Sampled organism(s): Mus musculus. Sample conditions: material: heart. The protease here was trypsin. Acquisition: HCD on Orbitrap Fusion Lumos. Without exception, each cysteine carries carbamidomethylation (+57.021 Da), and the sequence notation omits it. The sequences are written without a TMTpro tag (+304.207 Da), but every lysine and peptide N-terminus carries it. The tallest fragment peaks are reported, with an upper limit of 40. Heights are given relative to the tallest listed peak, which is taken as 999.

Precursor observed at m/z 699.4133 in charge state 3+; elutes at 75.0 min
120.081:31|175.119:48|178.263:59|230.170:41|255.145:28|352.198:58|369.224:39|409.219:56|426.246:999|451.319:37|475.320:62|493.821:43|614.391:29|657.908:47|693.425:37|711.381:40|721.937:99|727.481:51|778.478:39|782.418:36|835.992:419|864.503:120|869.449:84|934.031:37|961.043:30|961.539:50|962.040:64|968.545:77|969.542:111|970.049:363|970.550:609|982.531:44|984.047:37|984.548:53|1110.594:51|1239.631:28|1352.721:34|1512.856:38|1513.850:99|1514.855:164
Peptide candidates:
  AVIRLEQLSAGLDGPPR: 99%
Chemical formula: C86[13C]7H159N25[15N]2O27 | Calculated mass: 2095.2074 Da | Precursor mass error: +5.1 ppm | Matched intensity: 57% | Source protein: Adenylyl cyclase-associated protein 2 (Cap2, Q9CYT6) | Protein positions: 14-30 | Taxon: Mus musculus
Fragment ions:
120.081:31 (none)|175.119:48 (y1+)|178.263:59 (none)|230.170:41 (none)|255.145:28 (y2-NH3+)|352.198:58 (y3-NH3+)|369.224:39 (y3+)|409.219:56 (y4-NH3+)|426.246:999 (y4+)|451.319:37 (none)|475.320:62 (b2+)|493.821:43 (b6++)|614.391:29 (b8++)|657.908:47 (b9++)|693.425:37 (b10++)|711.381:40 (y7+)|721.937:99 (b11++)|727.481:51 (b4-NH3+)|778.478:39 (b12++)|782.418:36 (y8+)|835.992:419 (b13++)|864.503:120 (b14++)|869.449:84 (y9+)|934.031:37 (none)|961.043:30 (none)|961.539:50 (none)|962.040:64 (none)|968.545:77 (none)|969.542:111 (none)|970.049:363 (none)|970.550:609 (none)|982.531:44 (y10+)|984.047:37 (none)|984.548:53 (none)|1110.594:51 (y11+)|1239.631:28 (y12+)|1352.721:34 (y13+)|1512.856:38 (none)|1513.850:99 (none)|1514.855:164 (none)